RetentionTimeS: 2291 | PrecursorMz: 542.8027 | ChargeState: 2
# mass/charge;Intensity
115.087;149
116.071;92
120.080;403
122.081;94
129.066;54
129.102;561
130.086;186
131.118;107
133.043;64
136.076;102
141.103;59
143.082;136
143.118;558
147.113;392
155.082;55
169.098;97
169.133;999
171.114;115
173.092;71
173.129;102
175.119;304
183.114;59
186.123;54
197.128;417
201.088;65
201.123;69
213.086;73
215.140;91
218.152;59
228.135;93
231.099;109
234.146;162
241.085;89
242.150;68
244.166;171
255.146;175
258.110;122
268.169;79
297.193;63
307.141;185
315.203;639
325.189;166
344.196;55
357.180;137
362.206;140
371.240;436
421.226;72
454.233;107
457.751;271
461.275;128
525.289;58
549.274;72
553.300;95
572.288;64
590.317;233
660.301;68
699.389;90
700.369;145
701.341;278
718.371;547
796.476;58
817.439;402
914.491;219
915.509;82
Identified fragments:
| m/z | ion |
|---|---|
| 129.10 | y1-H2O |
| 130.09 | y1-NH3 |
| 143.12 | a2 |
| 147.11 | y1 |
| 171.11 | b2 |
| 234.15 | y2 |
| 268.17 | b3 |
| 325.19 | internal-PVQ |
| 344.20 | y3-H2O |
| 357.18 | internal-VQE |
| 362.21 | y3 |
| 454.23 | internal-PVQE |
| 457.75 | y8^2+ |
| 461.28 | y4 |
| 553.30 | internal-PVQEV |
| 590.32 | y5 |
| 700.37 | y6-H2O |
| 701.34 | y6-NH3 |
| 718.37 | y6 |
| 817.44 | y7 |
| 914.49 | y8 |
Sequences that fit:
* GLPVQEVQSK (confident, 99%)
PTMs: none
Calculated monoisotopic mass: 1083.5924 Da
Precursor mass error: -1.5 ppm
Share of listed intensity explained: 43%
Cleavages seen: 8 of 9
From protein: Isoleucine--tRNA ligase (ileS, Q1LJB8)
Residues the ladder does not order: G1-L2

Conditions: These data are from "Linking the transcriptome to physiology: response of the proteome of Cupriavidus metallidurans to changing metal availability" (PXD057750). Source species: Cupriavidus metallidurans CH34. Peptides were generated by digestion with trypsin. Fragmentation was carried out by HCD, with Orbitrap Exploris 480 as the instrument.